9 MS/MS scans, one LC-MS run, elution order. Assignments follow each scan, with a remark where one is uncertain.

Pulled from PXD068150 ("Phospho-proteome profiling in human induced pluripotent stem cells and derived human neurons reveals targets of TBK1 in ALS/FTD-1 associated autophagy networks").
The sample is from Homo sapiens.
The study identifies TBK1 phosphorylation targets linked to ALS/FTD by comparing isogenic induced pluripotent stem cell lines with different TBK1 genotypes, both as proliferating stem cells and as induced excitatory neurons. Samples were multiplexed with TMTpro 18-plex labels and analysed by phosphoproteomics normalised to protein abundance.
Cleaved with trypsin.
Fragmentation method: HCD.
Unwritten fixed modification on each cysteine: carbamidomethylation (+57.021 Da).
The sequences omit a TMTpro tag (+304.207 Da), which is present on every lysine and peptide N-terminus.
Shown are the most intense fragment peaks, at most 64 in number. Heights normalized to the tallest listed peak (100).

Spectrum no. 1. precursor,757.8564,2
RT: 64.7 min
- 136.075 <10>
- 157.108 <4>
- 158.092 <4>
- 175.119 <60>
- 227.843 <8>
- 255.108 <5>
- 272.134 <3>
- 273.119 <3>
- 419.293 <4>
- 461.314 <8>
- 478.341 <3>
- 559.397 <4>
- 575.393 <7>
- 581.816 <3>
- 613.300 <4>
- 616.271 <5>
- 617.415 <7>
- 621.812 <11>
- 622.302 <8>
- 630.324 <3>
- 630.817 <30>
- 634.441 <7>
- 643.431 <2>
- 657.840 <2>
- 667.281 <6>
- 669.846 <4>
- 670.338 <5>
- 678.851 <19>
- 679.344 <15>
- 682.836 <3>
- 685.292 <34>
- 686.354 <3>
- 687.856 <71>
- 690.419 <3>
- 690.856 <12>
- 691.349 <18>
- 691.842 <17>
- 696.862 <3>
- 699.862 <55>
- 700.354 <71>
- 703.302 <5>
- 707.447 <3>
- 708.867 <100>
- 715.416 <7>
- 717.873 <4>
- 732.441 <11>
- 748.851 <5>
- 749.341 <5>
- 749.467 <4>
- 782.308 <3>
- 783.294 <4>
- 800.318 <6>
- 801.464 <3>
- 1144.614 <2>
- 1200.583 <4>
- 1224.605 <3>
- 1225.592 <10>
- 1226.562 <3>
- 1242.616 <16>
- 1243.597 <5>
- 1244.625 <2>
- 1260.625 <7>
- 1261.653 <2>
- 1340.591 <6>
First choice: RRDS(ph)YYDR
Probability correct: 0.99
Chemical formula: C55[13C]7H97N18[15N]2O22P
Bonds covered: 5 of 7
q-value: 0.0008
Taxon: Homo sapiens
Fragment ions: parent-H3PO4++ = 708.867 | y1 = 175.119 | y5-H3PO4 = 685.292 | b7-H3PO4 = 1242.616 | b7-H3PO4++ = 621.812 | b3 = 732.441 | imm. Y = 136.075 | b1 = 461.314 | b2 = 617.415 | b3-NH3 = 715.416 | y6-H3PO4 = 800.318 | b7 = 1340.591 | y4 = 616.271 | parent-H2O++ = 748.851 | parent-NH3++ = 749.341 | y1-NH3 = 158.092 | y1-H2O = 157.108 | y2-NH3 = 273.119 | y2-H2O = 272.134 | b4-H3PO4 = 801.464

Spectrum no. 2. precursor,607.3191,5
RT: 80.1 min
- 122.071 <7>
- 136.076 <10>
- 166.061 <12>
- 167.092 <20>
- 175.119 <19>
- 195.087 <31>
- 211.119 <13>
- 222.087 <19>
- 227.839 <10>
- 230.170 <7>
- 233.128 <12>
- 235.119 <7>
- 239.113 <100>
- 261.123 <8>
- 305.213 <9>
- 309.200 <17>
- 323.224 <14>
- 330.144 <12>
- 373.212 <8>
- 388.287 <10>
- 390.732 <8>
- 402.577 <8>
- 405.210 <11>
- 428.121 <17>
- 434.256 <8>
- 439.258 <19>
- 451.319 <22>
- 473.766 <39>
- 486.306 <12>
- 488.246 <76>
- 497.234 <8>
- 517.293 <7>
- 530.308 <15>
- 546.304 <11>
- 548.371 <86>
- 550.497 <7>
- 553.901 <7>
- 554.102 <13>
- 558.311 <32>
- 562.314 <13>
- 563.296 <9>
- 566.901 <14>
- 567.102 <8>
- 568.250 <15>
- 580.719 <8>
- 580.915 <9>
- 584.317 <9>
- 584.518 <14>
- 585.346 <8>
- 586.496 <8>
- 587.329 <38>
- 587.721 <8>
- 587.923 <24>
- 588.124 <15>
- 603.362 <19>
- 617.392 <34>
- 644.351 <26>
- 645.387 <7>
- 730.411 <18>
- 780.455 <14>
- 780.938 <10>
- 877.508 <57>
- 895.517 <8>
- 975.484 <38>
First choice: VRPSSDLNNSTGQS(ph)PHHKVQR
Probability correct: 0.90
Chemical formula: C112[13C]14H209N38[15N]4O42P
Bonds covered: 7 of 20
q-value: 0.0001
Taxon: Homo sapiens
Fragment ions: b6++ = 473.766 | b8++ = 587.329 | b9++ = 644.351 | parent-H3PO4^5 iso1 = 587.923 | y7++ = 603.362 | y1 = 175.119 | y10-H3PO4++ = 730.411 | parent-H3PO4^5 iso2 = 588.124 | b7++ = 530.308 | y5++ = 486.306 | y11-H3PO4++ = 780.938 | whole tag = 305.213 | y7+++ = 402.577 | parent-H3PO4^5 = 587.721

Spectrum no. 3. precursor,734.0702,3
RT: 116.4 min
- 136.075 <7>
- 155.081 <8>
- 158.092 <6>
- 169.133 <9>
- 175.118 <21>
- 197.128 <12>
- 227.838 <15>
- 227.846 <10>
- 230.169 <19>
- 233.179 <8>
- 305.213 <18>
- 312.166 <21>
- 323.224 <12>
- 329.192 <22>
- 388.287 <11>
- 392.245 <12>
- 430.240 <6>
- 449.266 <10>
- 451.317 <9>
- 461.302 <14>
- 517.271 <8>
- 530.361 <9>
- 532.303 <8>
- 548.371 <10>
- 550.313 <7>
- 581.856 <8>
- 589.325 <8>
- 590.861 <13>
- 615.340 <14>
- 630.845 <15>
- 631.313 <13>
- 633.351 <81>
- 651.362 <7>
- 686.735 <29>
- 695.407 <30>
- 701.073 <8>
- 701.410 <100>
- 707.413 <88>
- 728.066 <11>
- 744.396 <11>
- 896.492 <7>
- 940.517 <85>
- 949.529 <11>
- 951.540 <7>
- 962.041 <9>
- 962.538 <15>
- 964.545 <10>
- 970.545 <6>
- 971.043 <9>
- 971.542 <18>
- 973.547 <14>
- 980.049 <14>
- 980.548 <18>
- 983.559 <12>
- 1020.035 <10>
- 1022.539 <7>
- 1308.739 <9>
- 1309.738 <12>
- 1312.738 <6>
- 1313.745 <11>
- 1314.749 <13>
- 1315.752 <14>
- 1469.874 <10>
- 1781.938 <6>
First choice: SGTT(ph)PKPVINSTPGR
Probability correct: 0.98
Chemical formula: C80[13C]14H161N22[15N]4O31P
Bonds covered: 11 of 14
Taxon: Homo sapiens
Fragment ions: parent-H3PO4+++ = 701.410 | y9 = 940.517 | b4-H3PO4 = 633.351 | y3 = 329.192 | y3-NH3 = 312.166 | y1 = 175.118 | whole tag = 305.213 | b6++ = 630.845 | y6 = 631.313 | int PV = 197.128 | b1 = 392.245 | y7 = 744.396 | parent-H2O+++ = 728.066 | b2 = 449.266 | y11 = 1469.874 | int PV-CO = 169.133 | int PK = 530.361 | b6-H3PO4++ = 581.856 | int PG = 155.081 | b3-H2O = 532.303 | y5 = 517.271 | b3 = 550.313 | y4 = 430.240 | y1-NH3 = 158.092

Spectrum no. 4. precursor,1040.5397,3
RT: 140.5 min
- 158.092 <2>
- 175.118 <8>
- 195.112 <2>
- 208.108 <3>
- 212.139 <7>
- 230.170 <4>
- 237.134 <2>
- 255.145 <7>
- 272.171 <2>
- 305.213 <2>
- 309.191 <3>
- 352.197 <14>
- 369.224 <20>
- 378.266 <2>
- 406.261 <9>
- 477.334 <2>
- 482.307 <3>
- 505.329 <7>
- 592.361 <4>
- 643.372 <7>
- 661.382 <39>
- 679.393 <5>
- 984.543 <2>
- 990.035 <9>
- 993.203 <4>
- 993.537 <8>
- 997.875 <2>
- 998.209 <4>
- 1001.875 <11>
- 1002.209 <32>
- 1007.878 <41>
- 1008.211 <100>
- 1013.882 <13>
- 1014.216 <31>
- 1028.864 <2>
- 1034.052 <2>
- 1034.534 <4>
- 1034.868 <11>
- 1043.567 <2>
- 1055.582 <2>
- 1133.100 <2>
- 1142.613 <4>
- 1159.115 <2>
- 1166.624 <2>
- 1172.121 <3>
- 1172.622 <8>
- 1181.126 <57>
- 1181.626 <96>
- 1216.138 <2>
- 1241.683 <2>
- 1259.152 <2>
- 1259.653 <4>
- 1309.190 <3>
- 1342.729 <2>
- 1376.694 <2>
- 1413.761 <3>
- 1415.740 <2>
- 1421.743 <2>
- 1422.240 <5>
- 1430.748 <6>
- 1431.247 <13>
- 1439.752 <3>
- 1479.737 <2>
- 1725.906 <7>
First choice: TVSSPPTS(ph)PRPGSAATVSASTSNIIPPR
Probability correct: 0.55
Not ruled out: TVSS(ph)PPTSPRPGSAATVSASTSNIIPPR (prob. 0.35); TVSSPPT(ph)SPRPGSAATVSASTSNIIPPR (prob. 0.05)
Too few site-determining ions to place the modification firmly.
Taxon: Homo sapiens
Fragment ions (top candidate): parent-H3PO4+++ iso1 = 1008.211 | parent-H3PO4+++ = 1007.878 | b4-H2O = 661.382 | y3 = 369.224 | y3-NH3 = 352.197 | parent-NH3+++ = 1034.868 | y20++ = 990.035 | b1 = 406.261 | y1 = 175.118 | y24-H3PO4++ iso1 = 1172.622 | b2 = 505.329 | y18 = 1725.906 | y2-NH3 = 255.145 | b4 = 679.393 | y11 = 1142.613 | y26-H3PO4++ iso1 = 1259.653 | b3 = 592.361 | parent-H2O+++ = 1034.534 | y24-H3PO4++ = 1172.121 | y4 = 482.307 | y14 = 1413.761 | y2 = 272.171 | y26-H3PO4++ = 1259.152 | y13 = 1342.729 | whole tag = 305.213 | b8-H3PO4 = 1043.567 | y12 = 1241.683 | y9 = 984.543 | b10-H2O = 1376.694 | a1 = 378.266 | y10 = 1055.582 | a2 = 477.334 | y1-NH3 = 158.092

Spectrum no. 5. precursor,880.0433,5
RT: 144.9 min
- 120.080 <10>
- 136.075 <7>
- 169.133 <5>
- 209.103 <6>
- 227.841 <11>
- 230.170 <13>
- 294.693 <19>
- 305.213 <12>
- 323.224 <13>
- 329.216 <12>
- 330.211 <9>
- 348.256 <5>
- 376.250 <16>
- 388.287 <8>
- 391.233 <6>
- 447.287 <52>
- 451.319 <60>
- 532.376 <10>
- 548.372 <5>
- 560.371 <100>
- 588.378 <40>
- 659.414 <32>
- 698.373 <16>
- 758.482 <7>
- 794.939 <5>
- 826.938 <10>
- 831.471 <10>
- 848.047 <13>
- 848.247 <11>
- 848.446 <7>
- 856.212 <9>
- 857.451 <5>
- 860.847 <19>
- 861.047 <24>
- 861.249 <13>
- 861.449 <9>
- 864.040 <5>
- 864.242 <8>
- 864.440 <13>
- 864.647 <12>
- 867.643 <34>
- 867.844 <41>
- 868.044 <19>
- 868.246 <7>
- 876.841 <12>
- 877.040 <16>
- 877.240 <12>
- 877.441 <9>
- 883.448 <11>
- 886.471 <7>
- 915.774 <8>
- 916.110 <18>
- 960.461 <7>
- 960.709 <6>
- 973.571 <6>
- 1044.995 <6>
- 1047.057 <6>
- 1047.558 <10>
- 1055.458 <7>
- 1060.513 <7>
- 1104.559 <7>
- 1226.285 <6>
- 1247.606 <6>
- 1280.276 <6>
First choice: AAIPPPVYEEQDRPRS(ph)PTGPSNSFLANM(ox)GGTVAHK
Probability correct: 0.75
Not ruled out: AAIPPPVYEEQDRPRSPTGPS(ph)NSFLANM(ox)GGTVAHK (prob. 0.05)
Too few site-determining ions to place the modification firmly.
Taxon: Homo sapiens
Fragment ions (top candidate): b3 = 560.371 | y1 = 451.319 | b2 = 447.287 | y2 = 588.378 | y3 = 659.414 | y2++ = 294.693 | b1 = 376.250 | whole tag = 305.213 | y13++ = 826.938 | b16-H3PO4++ iso1 = 1047.558 | a3 = 532.376 | imm. F = 120.080 | b21+++ = 877.441 | y3++ = 330.211 | imm. Y = 136.075 | y4 = 758.482 | int AH = 209.103 | int PPPV = 391.233 | b16-H3PO4++ = 1047.057 | y7 = 973.571 | y13-CH4SO++ = 794.939 | a1 = 348.256

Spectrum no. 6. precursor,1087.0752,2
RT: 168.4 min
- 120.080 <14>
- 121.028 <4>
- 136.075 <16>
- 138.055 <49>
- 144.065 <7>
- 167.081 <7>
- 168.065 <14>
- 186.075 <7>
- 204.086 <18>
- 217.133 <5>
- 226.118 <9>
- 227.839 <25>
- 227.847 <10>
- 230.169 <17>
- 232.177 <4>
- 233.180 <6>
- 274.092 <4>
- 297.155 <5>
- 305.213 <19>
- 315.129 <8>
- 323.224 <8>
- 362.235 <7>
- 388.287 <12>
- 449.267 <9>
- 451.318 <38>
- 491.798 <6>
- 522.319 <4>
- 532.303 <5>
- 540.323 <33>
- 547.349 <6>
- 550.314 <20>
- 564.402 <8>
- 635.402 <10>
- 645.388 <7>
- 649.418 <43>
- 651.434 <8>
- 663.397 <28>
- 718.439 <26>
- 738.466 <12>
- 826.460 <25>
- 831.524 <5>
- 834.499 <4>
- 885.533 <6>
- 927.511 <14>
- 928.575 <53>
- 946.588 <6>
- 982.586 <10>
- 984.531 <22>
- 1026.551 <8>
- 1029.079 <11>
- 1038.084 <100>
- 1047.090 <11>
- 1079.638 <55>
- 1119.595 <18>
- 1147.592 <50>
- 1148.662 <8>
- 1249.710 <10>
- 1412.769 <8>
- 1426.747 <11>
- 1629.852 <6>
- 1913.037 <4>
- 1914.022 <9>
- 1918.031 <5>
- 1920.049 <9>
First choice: GSTIYTGYPLS(ph)PTK
Probability correct: 0.99
Chemical formula: C84[13C]14H156N17[15N]4O31P
Bonds covered: 10 of 13
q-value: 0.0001
Taxon: Homo sapiens
Fragment ions: parent-H3PO4++ = 1038.084 | y6-H3PO4 = 928.575 | b8 = 1147.592 | y3 = 649.418 | y1 = 451.318 | b4 = 663.397 | y4-H3PO4 = 718.439 | b5 = 826.460 | b7 = 984.531 | b3 = 550.314 | whole tag = 305.213 | a8 = 1119.595 | imm. Y = 136.075 | b6 = 927.511 | b11-H3PO4 = 1426.747 | a4 = 635.402 | y9-H3PO4 = 1249.710 | b2 = 449.267 | y8-H3PO4 = 1148.662 | y6 = 1026.551 | y10-H3PO4 = 1412.769 | b1 = 362.235 | b4-H2O = 645.388 | y5-H3PO4 = 831.524 | b3-H2O = 532.303 | a3 = 522.319

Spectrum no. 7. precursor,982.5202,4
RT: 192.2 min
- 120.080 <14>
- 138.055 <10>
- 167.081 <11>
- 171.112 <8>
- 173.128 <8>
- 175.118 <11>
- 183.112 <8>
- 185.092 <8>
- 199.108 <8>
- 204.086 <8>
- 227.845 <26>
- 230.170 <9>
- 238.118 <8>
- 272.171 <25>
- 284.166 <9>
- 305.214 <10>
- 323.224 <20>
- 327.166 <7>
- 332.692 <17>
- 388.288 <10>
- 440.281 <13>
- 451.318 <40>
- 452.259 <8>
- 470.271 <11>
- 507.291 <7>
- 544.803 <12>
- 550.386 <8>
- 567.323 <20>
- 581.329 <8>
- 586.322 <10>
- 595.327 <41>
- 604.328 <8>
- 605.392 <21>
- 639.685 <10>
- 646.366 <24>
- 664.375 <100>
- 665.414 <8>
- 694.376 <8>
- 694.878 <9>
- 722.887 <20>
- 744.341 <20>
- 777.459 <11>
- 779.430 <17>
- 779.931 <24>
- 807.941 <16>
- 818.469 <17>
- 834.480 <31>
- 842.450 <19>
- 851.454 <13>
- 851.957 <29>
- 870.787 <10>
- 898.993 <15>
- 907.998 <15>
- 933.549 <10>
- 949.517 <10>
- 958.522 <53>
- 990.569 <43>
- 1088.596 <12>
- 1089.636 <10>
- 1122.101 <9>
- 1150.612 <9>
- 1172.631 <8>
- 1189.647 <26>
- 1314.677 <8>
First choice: RLEDQAATPTGLGSLTPSAAGSTAS(ph)LVGVGLPPPTPR
Probability correct: 0.30
Not ruled out: RLEDQAATPTGLGSLTPSAAGS(ph)TASLVGVGLPPPTPR (prob. 0.25); RLEDQAATPTGLGSLTPS(ph)AAGSTASLVGVGLPPPTPR (prob. 0.15); RLEDQAATPTGLGSLTPSAAGST(ph)ASLVGVGLPPPTPR (prob. 0.10)
Too few site-determining ions to place the modification firmly.
Fragment ions (top candidate): y6 = 664.375 | b16++ = 958.522 | y10 = 990.569 | b8++ = 595.327 | y8 = 834.480 | b8 = 1189.647 | y2 = 272.171 | b12++ iso1 = 779.931 | y6-H2O = 646.366 | y5 = 567.323 | b11++ = 722.887 | b14-H2O++ = 842.450 | y6++ = 332.692 | b4 = 818.469 | b12++ = 779.430 | b13++ = 807.941 | b15-H2O++ = 898.993 | b15++ = 907.998 | b14++ = 851.454 | b7 = 1088.596 | b7++ = 544.803 | y1 = 175.118 | int PS-H2O = 167.081 | y7 = 777.459 | y4 = 470.271 | y11 = 1089.636 | b16-H2O++ = 949.517 | whole tag = 305.214 | y9 = 933.549 | b8-H2O++ = 586.322 | b10++ iso1 = 694.878 | y5++ = 284.166 | int GL = 171.112 | y4-H2O = 452.259 | b10++ = 694.376 | int TP = 199.108 | int PS = 185.092 | int PSAA = 327.166

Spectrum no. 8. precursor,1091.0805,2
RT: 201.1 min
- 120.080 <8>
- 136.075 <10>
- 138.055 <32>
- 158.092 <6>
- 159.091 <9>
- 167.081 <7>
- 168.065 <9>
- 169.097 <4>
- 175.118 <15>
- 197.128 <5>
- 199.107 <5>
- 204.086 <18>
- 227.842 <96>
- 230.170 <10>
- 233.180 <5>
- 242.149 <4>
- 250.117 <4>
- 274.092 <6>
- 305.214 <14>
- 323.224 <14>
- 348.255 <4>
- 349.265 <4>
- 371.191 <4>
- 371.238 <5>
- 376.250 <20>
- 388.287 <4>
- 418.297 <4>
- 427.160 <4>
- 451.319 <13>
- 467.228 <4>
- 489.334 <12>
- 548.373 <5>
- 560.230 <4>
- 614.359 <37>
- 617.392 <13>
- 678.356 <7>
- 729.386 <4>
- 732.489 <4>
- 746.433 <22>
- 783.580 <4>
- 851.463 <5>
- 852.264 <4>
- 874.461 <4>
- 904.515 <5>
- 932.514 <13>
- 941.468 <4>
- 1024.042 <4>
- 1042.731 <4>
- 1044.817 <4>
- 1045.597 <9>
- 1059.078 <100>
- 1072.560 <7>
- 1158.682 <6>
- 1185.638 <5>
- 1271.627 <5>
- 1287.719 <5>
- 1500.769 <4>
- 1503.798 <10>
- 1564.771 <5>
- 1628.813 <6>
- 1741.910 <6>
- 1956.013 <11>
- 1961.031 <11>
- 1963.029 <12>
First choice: ALQEWILETDGVSLM(ox)R
Probability correct: 0.99
Chemical formula: C90[13C]7H158N22[15N]2O30S
Bonds covered: 10 of 15
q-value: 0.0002
Taxon: Homo sapiens
Fragment ions: parent-CH4SO++ = 1059.078 | y6-CH4SO = 614.359 | b4 = 746.433 | b1 = 376.250 | y1 = 175.118 | whole tag = 305.214 | b5 = 932.514 | b3 = 617.392 | b2 = 489.334 | b10 = 1503.798 | imm. W = 159.091 | b6 = 1045.597 | y6 = 678.356 | y10-CH4SO = 1072.560 | y1-NH3 = 158.092 | b7 = 1158.682 | y14-CH4SO = 1628.813 | y15-CH4SO = 1741.910 | a5 = 904.515 | y11-CH4SO = 1185.638 | y3-CH4SO = 371.238 | y13 = 1564.771 | b8 = 1287.719 | y13-CH4SO = 1500.769 | a1 = 348.255 | int LQE = 371.191 | y7-CH4SO = 729.386

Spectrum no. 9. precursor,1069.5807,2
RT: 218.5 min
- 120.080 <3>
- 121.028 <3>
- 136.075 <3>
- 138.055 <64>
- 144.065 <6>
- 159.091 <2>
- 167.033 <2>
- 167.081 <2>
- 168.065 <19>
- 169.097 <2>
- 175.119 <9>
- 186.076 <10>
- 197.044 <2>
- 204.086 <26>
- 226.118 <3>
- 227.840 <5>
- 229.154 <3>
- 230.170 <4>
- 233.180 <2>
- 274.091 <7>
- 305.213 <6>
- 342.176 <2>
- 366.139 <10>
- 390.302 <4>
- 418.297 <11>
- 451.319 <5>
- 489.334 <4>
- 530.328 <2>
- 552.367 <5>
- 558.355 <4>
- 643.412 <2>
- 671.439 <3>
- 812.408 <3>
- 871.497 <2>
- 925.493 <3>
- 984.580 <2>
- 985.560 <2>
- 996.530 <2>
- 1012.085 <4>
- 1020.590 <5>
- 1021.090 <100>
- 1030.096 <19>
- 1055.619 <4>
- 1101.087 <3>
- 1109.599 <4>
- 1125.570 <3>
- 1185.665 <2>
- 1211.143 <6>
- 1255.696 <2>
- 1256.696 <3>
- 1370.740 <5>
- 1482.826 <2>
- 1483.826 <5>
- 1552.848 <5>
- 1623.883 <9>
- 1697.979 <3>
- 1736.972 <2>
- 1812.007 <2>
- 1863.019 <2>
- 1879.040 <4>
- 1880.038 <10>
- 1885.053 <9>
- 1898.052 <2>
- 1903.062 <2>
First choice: LAS(ph)LNAEALNNLLLER
Probability correct: 0.90
Chemical formula: C84[13C]7H158N23[15N]2O31P
Bonds covered: 10 of 15
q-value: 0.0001
Taxon: Homo sapiens
Fragment ions: b1 = 418.297 | y1 = 175.119 | whole tag = 305.213 | parent-H3PO4++ = 1020.590 | b2 = 489.334 | b3-H3PO4 = 558.355 | a1 = 390.302 | y9 = 1055.619 | b4-H3PO4 = 671.439 | b7-H3PO4 = 985.560 | y8 = 984.580 | y5 = 643.412 | y4 = 530.328 | y7 = 871.497 | y13 = 1482.826 | y11 = 1255.696